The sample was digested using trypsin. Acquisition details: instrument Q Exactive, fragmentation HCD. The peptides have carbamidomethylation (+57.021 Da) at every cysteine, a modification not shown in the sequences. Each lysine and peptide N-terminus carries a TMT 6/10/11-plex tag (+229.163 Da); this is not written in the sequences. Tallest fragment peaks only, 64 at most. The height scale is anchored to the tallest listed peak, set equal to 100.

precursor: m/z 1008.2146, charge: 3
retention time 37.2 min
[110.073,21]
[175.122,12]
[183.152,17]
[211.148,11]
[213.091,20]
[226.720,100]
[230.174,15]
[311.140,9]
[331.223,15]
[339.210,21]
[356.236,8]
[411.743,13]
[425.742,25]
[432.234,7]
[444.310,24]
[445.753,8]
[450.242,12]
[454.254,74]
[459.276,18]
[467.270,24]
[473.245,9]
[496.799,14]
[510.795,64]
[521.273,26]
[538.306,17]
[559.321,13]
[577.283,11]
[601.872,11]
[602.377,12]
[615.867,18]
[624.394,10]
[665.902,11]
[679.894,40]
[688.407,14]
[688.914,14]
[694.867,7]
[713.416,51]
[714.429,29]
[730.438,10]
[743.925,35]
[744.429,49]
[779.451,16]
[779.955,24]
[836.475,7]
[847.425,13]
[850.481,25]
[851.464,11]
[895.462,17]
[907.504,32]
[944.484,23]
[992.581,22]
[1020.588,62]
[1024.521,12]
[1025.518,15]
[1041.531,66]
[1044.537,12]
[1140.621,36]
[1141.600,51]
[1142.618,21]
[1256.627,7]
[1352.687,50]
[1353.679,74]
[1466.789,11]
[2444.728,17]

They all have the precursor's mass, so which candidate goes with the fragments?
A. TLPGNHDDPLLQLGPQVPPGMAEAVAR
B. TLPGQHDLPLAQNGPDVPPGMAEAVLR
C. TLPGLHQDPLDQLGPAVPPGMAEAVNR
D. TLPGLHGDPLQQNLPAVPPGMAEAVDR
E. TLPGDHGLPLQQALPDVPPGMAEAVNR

E, peptide TLPGDHGLPLQQALPDVPPGMAEAVNR.

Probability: 0.99
What each peak is:
m/z 1353.679: y(13)+ isotope
m/z 454.254: b(7)++
m/z 1041.531: y(10)+
m/z 510.795: b(8)++
m/z 1020.588: b(8)+
m/z 713.416: b(5)+
m/z 1352.687: y(13)+
m/z 744.429: b(12)++ isotope
m/z 679.894: b(11)++
m/z 1140.621: y(11)+
m/z 743.925: b(12)++
m/z 907.504: b(7)+
m/z 714.429: b(5)+ isotope
m/z 521.273: y(10)++
m/z 425.742: b(6)++
m/z 850.481: b(6)+
m/z 779.955: b(13)++ isotope
m/z 467.270: int(PLQQ)
m/z 444.310: b(2)+
m/z 944.484: y(9)+
m/z 992.581: a(8)+
m/z 339.210: int(PLQ)
m/z 110.073: imm. H
m/z 213.091: int(PD)
m/z 615.867: b(10)++
m/z 459.276: y(4)+
m/z 538.306: int(PLQQA)
m/z 183.152: int(LP-CO)
m/z 779.451: b(13)++
m/z 230.174: cleaved tag
m/z 1025.518: y(10)-NH3+ isotope
m/z 331.223: b(1)+
m/z 847.425: y(8)+
m/z 559.321: b(9)++
m/z 175.122: y(1)+
m/z 1024.521: y(10)-NH3+
m/z 577.283: int(PGDHGL)
m/z 211.148: int(LP)